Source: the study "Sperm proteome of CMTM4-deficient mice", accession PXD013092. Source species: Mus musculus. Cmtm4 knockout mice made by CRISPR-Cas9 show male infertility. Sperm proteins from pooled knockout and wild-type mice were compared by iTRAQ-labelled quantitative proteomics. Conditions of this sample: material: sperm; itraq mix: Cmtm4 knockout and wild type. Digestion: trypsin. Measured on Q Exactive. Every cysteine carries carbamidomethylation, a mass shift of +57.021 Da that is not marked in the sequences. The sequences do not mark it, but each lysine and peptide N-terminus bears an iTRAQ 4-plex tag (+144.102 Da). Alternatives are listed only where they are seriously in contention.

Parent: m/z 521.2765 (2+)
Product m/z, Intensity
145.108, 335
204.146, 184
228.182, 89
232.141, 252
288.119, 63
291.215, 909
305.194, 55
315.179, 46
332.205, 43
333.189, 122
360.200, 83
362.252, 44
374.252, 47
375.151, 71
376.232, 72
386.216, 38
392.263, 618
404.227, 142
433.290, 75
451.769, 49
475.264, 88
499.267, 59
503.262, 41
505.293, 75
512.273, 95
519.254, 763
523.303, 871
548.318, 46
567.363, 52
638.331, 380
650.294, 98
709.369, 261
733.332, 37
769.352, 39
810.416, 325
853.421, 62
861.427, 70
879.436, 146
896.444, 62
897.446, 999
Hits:
#1 STADMTK: 99%
Modifications: only the fixed ones
Formula: C37[13C]6H76N10[15N]2O15S
Calculated mass: 1040.5416 Da
Intensity explained: 73%
Backbone bonds with an ion: 6 of 6
Source protein: Cytosol aminopeptidase (Lap3, Q9CPY7)
Location: 28-34
Cleavage: one end was not made by the enzyme
Order not fixed by the main ion series: none
Matched peaks: 291.22 is y1 +K, 392.26 is y2 +T, 523.30 is y3 +M, 638.33 is y4 +D, 709.37 is y5 +A, 810.42 is y6 +T, 232.14 is b1 +S, 333.19 is b2 +T, 404.23 is b3 +A, 519.25 is b4 +D, 650.29 is b5 +M, 374.25 is y2-H2O, 505.29 is y3-H2O, 315.18 is b2-H2O, 386.22 is b3-H2O, 733.33 is b6-H2O, 204.15 is a1, 305.19 is a2, 376.23 is a3, 512.27 is parent-H2O++, 288.12 is int TAD, 145.11 is whole tag